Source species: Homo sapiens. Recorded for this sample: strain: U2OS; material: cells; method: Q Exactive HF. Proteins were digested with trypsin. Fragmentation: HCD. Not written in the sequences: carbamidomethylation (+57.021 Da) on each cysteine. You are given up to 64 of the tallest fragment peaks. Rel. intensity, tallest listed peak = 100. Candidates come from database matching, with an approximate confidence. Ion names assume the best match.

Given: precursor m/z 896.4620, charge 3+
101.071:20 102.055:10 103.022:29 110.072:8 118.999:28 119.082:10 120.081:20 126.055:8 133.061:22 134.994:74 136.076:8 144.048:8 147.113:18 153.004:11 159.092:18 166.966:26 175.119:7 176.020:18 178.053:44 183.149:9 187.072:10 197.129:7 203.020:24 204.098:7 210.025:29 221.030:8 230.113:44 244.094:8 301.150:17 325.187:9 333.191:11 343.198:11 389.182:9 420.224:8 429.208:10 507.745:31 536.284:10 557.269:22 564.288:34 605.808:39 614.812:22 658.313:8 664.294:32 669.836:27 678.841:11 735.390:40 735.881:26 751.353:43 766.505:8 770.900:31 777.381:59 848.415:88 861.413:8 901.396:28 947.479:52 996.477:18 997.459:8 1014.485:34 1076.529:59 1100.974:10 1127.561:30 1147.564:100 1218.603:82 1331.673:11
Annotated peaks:
y1 +K	147.113
y2 +W	333.191
y3 +S	420.224
y5 +DE	664.294
y6 +I	777.381
y7 +A	848.415
y8 +V	947.479
y9 +E	1076.529
y10 +A	1147.564
y11 +A	1218.603
y12 +L	1331.673
b2 +TQ	230.113
b3 +A	301.150
b4 +Q	429.208
b5 +Q	557.269
b6 +T	658.313
b8 +QD	901.396
b9 +L	1014.485
b10 +L	1127.561
b9-H2O	996.477
b9-NH3	997.459
internal QD	244.094
internal LTQ-H2O	325.187
internal LTQ	343.198
imm. Q	101.071
imm. E	102.055
imm. W	159.092
Putative peptide: TQAQQTQDLLTQLAAEVAIDESWK (near certain, 99%)
Elemental formula: C116H187N31O42; Monoisotopic mass: 2686.3450 Da; Precursor error: +7.1 ppm; From protein: Abscission/NoCut checkpoint regulator (ZFYVE19, Q96K21); Observed mass: 2686.364 Da